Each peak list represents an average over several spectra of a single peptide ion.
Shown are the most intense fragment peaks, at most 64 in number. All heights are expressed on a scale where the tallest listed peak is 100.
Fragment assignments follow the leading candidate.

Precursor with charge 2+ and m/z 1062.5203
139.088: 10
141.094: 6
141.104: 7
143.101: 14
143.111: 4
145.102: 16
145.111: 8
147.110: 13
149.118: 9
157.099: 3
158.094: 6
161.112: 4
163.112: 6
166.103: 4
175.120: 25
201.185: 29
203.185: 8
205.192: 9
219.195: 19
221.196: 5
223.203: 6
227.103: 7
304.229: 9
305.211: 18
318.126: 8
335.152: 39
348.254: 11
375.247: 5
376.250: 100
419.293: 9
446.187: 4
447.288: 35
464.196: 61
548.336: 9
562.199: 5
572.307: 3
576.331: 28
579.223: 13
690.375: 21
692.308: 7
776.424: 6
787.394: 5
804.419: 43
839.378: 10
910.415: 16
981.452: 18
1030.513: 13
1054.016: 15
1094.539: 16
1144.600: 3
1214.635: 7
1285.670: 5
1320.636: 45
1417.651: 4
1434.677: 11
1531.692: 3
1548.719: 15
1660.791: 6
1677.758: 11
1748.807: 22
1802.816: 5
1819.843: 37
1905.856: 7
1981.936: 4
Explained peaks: 376.250 (b1); 464.196 (y3); 1320.636 (y11); 804.419 (b5); 335.152 (y2); 447.288 (b2); 576.331 (b3); 175.120 (y1); 1748.807 (y15); 690.375 (b4); 305.211 (intact tag); 981.452 (y8); 910.415 (y7); 1094.539 (y9); 1548.719 (y13); 1054.016 (p-17^2); 1030.513 (b7); 579.223 (y4); 1434.677 (y12); 1677.758 (y14); 348.254 (a1); 839.378 (y6); 419.293 (a2); 548.336 (a3); 318.126 (y2-17); 1214.635 (b9); 692.308 (y5); 227.103 (PE internal); 776.424 (a5); 158.094 (y1-17); 562.199 (y4-17); 1285.670 (b10); 787.394 (b5-17); 446.187 (y3-18); 1417.651 (y12-17); 1531.692 (y13-17)
Hits:
#1 [iTRAQ8plex]-AAENNPELAAFIDEC[Carbamidomethyl]R - 99%
Modified residues: an iTRAQ 8-plex tag on the N-terminus and carbamidomethylation on C15
Protein: Leucine--tRNA ligase (leuS, P07813)
Taxon: Escherichia coli
Order not fixed by the main ion series: P6-E7

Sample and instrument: Species of origin: Escherichia coli. Fragmentation: HCD.